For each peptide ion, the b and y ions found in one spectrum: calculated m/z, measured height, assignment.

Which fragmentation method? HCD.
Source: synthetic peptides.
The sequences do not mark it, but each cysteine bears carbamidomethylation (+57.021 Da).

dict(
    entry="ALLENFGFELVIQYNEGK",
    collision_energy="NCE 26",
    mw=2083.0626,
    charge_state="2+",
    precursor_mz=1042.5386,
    ms2=[(185.128,21,"b_2"),(204.134,17,"y_2"),(298.213,27,"b_3"),(333.177,4,"y_3"),(427.255,16,"b_4"),(447.220,30,"y_4"),(541.298,14,"b_5"),(610.283,55,"y_5"),(688.366,29,"b_6"),(738.342,80,"y_6"),(829.415,6,"y_14++"),(851.426,100,"y_7"),(892.456,11,"b_8"),(893.936,6,"y_15++"),(950.494,63,"y_8"),(1021.499,16,"b_9"),(1063.578,41,"y_9"),(1134.583,12,"b_10"),(1192.621,51,"y_10"),(1233.651,17,"b_11"),(1339.689,26,"y_11"),(1346.735,12,"b_12"),(1396.711,82,"y_12"),(1543.779,22,"y_13"),(1657.822,11,"y_14")]
)

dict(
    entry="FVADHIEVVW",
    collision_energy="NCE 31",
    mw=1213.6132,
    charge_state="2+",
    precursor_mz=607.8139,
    ms2=[(205.097,100,"y_1"),(247.144,7,"b_2"),(304.166,28,"y_2"),(318.181,2,"b_3"),(406.701,6,"b_7++"),(456.235,3,"b_8++"),(570.267,18,"b_5"),(683.351,23,"b_6"),(782.420,3,"y_6"),(812.394,56,"b_7"),(897.446,4,"y_7"),(911.462,100,"b_8"),(968.484,5,"y_8"),(1010.531,55,"b_9")]
)

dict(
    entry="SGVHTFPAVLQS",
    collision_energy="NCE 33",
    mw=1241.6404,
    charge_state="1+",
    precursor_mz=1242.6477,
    ms2=[(234.108,4,"y_2"),(347.193,3,"y_3"),(381.188,50,"b_4"),(482.236,100,"b_5"),(614.351,29,"y_6"),(629.304,72,"b_6"),(726.357,11,"b_7"),(761.419,10,"y_7"),(797.394,27,"b_8"),(896.462,27,"b_9"),(999.526,5,"y_9"),(1009.547,14,"b_10"),(1137.605,8,"b_11")]
)

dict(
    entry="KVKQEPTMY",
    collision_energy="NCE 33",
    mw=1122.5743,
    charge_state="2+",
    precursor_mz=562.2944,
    ms2=[(182.081,100,"y_1"),(228.171,20,"b_2"),(307.187,5,"b_5++"),(313.122,78,"y_2"),(355.713,8,"b_6++"),(356.266,15,"b_3"),(406.237,36,"b_7++"),(414.169,3,"y_3"),(471.758,35,"b_8++"),(484.324,11,"b_4"),(511.222,43,"y_4"),(613.367,61,"b_5"),(640.265,3,"y_5"),(710.420,8,"b_6"),(811.467,57,"b_7"),(896.418,29,"y_7"),(942.508,33,"b_8"),(995.487,12,"y_8")]
)